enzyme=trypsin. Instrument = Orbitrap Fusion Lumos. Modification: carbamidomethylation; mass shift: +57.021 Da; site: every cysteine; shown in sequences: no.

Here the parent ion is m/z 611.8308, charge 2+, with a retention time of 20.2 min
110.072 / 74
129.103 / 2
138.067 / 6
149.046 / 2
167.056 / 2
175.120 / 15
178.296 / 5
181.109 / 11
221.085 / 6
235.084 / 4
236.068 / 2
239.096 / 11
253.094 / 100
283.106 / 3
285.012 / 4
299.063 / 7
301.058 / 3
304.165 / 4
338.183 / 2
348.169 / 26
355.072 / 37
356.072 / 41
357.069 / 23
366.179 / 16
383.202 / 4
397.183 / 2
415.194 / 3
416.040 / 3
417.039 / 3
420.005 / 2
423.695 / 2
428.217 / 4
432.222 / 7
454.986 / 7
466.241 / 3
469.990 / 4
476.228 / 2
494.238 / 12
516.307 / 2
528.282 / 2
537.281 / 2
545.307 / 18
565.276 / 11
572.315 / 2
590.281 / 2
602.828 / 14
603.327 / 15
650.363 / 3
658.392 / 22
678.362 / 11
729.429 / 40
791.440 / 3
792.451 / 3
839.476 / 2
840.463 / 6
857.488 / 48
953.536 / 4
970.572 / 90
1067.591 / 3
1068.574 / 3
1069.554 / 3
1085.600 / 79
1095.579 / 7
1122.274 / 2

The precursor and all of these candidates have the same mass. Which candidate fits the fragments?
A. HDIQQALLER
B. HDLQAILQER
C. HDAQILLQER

Choose B, HDLQAILQER. b and y ion matches: 9 for A, 15 for B and 11 for C.

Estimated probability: 99%
What each peak is: 253.094 [b2] | 970.572 [y8] | 1085.600 [y9] | 110.072 [immonium H] | 857.488 [y7] | 729.429 [y6] | 348.169 [b3-H2O] | 658.392 [y5] | 545.307 [y4] | 366.179 [b3] | 603.327 [prec-H2O^2+ iso1] | 175.120 [y1] | 602.828 [prec-H2O^2+] | 494.238 [b4] | 565.276 [b5] | 678.362 [b6] | 432.222 [y3] | 840.463 [y7-NH3] | 304.165 [y2] | 428.217 [internal DLQA] | 235.084 [b2-H2O] | 1068.574 [y9-NH3] | 650.363 [a6] | 1067.591 [y9-H2O] | 466.241 [a4] | 791.440 [b7] | 415.194 [y3-NH3] | 537.281 [a5] | 338.183 [a3] | 839.476 [y7-H2O] | 528.282 [y4-NH3] | 476.228 [b4-H2O]